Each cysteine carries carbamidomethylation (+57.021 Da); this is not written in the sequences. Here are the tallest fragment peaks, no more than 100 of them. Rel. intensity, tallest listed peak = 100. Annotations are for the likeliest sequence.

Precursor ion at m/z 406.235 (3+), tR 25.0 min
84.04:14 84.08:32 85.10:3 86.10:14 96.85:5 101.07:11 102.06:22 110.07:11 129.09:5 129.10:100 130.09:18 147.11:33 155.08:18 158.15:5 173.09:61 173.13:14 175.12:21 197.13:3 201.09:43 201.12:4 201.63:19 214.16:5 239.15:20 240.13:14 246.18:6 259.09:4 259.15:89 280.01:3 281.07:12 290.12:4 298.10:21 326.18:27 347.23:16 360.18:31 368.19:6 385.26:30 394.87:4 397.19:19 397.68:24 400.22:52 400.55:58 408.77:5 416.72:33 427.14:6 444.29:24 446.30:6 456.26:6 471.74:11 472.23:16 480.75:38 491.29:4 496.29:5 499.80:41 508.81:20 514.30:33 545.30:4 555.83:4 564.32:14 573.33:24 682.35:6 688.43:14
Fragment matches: y1 at 147.11; y2 at 246.18; y3 at 347.23; y4 at 446.30; y6 at 688.43; y7(2+) at 408.77; y8(2+) at 444.29; y9(2+) at 508.81; y10(2+) at 573.33; b2 at 201.09; y1-H2O at 129.10; y1-NH3 at 130.09; y9-H2O(2+) at 499.80; y10-H2O(2+) at 564.32; a2 at 173.09; imm(E-H2O) at 84.04; imm(K-NH3) at 84.08; imm(E) at 102.06
Possible peptides:
1. AEEAKNKVTVK 99%
Mods: none
Chemical formula: C52H93N15O18
Calculated monoisotopic mass: 1215.6823 Da
Explained intensity: 41%
Backbone bonds with an ion: 9 of 10
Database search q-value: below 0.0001
Residues whose order the peaks leave open: N6-K7

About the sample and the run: Species of origin: Pseudomonas aeruginosa PAO1. The study asks how Pseudomonas aeruginosa changes its proteome when it senses siderophores made by other microbes (xenosiderophores). PAO1 was grown under iron starvation with or without different xenosiderophores, and cell lysates were analysed by shotgun proteomics in biological triplicates. Recorded for this sample: strain: PAO1; material: cell lysate; medium: iron-starvation medium. Enzyme: trypsin. MS/MS acquired on Q Exactive.